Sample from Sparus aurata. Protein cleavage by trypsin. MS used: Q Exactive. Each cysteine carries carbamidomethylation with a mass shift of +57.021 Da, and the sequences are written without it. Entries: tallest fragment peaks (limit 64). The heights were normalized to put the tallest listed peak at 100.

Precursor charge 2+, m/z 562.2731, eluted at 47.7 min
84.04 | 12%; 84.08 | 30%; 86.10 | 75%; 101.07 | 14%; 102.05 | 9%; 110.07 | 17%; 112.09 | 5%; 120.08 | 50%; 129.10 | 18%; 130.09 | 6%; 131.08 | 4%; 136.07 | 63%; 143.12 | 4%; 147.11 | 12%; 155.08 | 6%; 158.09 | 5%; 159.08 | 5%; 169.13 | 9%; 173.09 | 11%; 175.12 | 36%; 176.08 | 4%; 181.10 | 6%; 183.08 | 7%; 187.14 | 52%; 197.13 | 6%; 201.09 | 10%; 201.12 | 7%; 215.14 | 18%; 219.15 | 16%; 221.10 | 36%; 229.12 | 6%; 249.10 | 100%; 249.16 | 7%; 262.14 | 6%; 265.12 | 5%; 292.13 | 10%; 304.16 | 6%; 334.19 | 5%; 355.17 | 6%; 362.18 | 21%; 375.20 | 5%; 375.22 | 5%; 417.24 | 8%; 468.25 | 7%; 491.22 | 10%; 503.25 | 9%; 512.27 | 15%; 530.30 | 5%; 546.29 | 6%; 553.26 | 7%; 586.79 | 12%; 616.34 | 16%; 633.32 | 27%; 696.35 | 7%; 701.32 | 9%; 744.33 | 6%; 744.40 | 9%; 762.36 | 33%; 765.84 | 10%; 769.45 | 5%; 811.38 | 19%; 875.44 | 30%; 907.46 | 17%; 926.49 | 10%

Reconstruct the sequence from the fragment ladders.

Precursor: m/z 562.2731; charge: 2+; neutral mass: 1122.532 Da.

y fragments, read from the C-terminus, starting with one water and one proton (19.018):
y1 175.12: +156.10 = R
y2 304.16: +129.04 = E
y3 417.24: +113.08 = L/I
y4 546.29: +129.05 = E
y5 633.32: +87.03 = S
y6 762.36: +129.04 = E
y7 875.44: +113.08 = L/I
The gap from the last y ion to the whole peptide (MH+) is 248.10, which corresponds to a mass that would fit F + T, or M(+15.99) + T

Beginning at a proton (1.007), read the b ions from the N-terminus:
b2 249.10: +248.09 = a mass that would fit M(+15.99) + T
b3 362.18: +113.08 = L/I
b4 491.22: +129.04 = E

From these steps alone: <gap 248.09>LESELER. I and L are not distinguished.

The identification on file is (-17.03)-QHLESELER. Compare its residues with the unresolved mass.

Gap 248.09 -> (-17.03)-QH (248.091)
Total: 1122.531 Da calculated, 1122.532 Da from the precursor.

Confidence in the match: 99%
What each peak is: 175.12 y1, 304.16 y2, 417.24 y3, 546.29 y4, 633.32 y5, 762.36 y6, 875.44 y7, 249.10 b2, 362.18 b3, 491.22 b4, 158.09 y1-NH3, 84.04 a1, 221.10 a2, 334.19 a3, 553.26 precursor-H2O^2, 86.10 imm. L/I, 101.07 imm. Q, 102.05 imm. E, 110.07 imm. H, 112.09 imm. R-NH3